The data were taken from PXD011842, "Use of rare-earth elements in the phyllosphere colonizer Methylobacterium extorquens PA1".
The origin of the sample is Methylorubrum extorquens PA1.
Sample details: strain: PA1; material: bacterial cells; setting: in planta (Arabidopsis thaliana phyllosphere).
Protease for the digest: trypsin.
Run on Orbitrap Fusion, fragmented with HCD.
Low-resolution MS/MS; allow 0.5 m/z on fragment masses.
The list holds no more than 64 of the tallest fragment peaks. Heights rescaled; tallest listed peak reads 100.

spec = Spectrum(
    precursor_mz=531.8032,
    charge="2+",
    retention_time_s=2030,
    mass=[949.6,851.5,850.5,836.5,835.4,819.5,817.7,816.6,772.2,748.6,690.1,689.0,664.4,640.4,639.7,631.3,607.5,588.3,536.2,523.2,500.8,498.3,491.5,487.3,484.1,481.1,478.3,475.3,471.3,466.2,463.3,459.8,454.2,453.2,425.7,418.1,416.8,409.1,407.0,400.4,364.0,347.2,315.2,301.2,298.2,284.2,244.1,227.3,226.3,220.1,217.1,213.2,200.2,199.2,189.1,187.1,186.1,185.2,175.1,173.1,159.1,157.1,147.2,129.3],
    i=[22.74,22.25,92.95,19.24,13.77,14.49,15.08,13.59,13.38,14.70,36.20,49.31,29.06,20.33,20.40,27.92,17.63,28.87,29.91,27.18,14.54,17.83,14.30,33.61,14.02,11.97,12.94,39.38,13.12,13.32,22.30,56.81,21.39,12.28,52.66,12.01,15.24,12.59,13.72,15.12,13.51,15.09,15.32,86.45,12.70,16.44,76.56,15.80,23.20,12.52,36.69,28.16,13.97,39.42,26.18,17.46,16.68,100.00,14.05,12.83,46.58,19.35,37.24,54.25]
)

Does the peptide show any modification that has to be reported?
Negative.

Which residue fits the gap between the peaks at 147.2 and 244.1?
The observed gap, 96.9, agrees with the residue mass of proline (P), 97.1.

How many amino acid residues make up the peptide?
Length: 8 residues.

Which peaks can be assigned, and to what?
147.2 y1, 159.1 imm. W, 185.2 a2, 213.2 b2, 244.1 y2, 425.7 y6^2, 475.3 y7^2, 536.2 y4, 664.4 y5, 819.5 b6, 850.5 y6, 851.5 y6 M+1, 949.6 y7

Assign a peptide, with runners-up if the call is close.
  IVWKYEPK	0.99

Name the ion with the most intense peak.
The ion a2 gives the peak at m/z 185.2; it corresponds to the first 2 residues (IV), charge 1+, minus CO.

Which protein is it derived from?
Putative PQQ-linked dehydrogenase (TK0001_4166, A0A2N9ATZ4), residues 112 to 119; it is shared, with other genes numbering 2.

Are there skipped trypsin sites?
1 missed, following K4.

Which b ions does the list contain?
b2 and b6.